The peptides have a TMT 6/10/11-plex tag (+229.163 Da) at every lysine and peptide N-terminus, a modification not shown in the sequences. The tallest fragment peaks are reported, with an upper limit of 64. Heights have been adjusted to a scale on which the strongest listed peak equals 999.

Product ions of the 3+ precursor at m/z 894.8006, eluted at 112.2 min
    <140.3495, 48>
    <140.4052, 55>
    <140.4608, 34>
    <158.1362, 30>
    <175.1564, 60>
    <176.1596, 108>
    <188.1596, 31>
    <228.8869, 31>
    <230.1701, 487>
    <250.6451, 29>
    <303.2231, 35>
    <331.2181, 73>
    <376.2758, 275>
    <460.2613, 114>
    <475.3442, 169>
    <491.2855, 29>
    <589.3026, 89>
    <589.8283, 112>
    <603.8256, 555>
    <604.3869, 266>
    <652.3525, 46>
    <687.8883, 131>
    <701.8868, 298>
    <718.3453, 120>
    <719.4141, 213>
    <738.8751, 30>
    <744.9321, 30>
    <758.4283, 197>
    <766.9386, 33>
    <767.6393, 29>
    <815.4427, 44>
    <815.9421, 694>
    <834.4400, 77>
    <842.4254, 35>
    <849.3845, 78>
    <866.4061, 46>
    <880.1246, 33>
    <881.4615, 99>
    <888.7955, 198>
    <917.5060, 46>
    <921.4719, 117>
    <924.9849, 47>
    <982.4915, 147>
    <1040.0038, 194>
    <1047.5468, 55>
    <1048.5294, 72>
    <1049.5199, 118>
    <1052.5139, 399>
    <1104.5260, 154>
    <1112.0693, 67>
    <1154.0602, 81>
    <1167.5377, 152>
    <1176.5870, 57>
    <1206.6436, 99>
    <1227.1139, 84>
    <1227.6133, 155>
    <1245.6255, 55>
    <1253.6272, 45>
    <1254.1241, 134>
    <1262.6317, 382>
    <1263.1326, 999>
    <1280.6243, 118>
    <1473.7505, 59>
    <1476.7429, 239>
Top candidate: TEEEMKPVLDMSDDEVK (confident, 99%)
PTMs: only the fixed ones
Calculated monoisotopic mass: 2681.3748 Da
Precursor mass error: +1.9 ppm
Backbone bonds with an ion: 16 of 16
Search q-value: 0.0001
What each peak is: 815.9421 -> b10^2+, 603.8256 -> b6^2+, 230.1701 -> cleaved tag, 1052.5139 -> y7, 701.8868 -> b8^2+, 376.2758 -> y1, 604.3869 -> y3, 1476.7429 -> y11, 719.4141 -> y4, 888.7955 -> precursor-H2O^3+, 758.4283 -> b9^2+, 1040.0038 -> b14^2+, 475.3442 -> y2, 1104.5260 -> b15^2+, 1167.5377 -> y8, 982.4915 -> b13^2+, 718.3453 -> b4, 1280.6243 -> y9, 921.4719 -> y6, 460.2613 -> b2, 881.4615 -> b11^2+, 1206.6436 -> b6, 589.3026 -> b3, 1154.0602 -> b16^2+, 849.3845 -> b5, 834.4400 -> y5, 331.2181 -> b1, 1112.0693 -> y15^2+, 1176.5870 -> y16^2+, 1047.5468 -> y14^2+, 924.9849 -> b12^2+, 917.5060 -> y12^2+, 652.3525 -> b7^2+, 303.2231 -> a1, 738.8751 -> y11^2+

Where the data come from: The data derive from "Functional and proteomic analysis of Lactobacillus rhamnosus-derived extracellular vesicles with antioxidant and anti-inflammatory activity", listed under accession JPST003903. This one is from Lacticaseibacillus rhamnosus. Conditions of this sample: strain: BS-Pro-8 (KCTC 15876BP); material: bacterial vesicles (extracellular vesicles and cell-derived vesicles, pooled); method: TMT 6-plex, nano-LC C18, Orbitrap Exploris 480; tmt channels: extracellular vesicles and cell-derived vesicles. Enzyme used for proteolysis: trypsin. MS/MS fragmentation: HCD.